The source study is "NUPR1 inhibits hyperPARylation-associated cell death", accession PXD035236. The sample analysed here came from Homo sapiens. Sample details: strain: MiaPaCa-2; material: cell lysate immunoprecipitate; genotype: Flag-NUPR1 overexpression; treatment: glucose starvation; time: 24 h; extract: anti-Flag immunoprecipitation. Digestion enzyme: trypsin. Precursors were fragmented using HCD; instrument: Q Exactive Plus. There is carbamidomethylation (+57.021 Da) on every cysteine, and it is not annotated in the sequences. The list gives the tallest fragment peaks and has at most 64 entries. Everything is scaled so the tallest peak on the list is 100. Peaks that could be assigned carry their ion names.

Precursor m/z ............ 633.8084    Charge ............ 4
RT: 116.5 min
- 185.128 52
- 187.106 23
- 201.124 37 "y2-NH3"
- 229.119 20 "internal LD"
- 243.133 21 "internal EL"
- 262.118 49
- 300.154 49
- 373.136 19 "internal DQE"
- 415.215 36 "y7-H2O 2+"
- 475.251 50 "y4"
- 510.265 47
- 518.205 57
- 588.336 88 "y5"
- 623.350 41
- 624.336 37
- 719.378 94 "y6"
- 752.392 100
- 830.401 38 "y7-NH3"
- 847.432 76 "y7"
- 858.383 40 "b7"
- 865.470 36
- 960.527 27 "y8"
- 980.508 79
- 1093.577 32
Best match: VKDQEEELDEQAGTIQMLEQAK
Confidence: fairly confident, 90%
PTMs: none
Chemical formula: C105H174N28O42S
Theoretical neutral mass: 2531.2061 Da
Precursor mass error: -0.6 ppm
Bonds covered: 6 of 21
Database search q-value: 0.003
Source protein: Unconventional myosin-XVIIIa (MYO18A, Q92614)
Precursor neutral mass: 2531.204 Da
Order taken from the database: V1-E7, L8-T14, E19-K22